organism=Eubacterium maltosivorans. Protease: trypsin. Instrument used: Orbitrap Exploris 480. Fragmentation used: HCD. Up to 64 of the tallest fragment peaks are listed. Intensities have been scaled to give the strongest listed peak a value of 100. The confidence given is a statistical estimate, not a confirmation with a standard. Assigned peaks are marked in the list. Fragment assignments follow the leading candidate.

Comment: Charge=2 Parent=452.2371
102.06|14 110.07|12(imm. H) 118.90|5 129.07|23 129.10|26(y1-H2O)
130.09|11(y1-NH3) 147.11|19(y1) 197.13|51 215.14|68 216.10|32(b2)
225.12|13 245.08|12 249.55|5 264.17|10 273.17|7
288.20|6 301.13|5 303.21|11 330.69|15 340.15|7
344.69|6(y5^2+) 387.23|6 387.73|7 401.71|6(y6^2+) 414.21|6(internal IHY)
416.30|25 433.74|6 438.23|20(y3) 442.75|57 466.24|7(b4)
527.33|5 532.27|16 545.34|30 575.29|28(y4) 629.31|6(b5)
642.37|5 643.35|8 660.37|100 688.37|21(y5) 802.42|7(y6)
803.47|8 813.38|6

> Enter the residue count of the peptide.
Number of residues: 7.

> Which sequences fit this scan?
TNIHYQK (99%)

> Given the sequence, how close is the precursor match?
m/z (calc) = 452.2378; error = -1.5 ppm.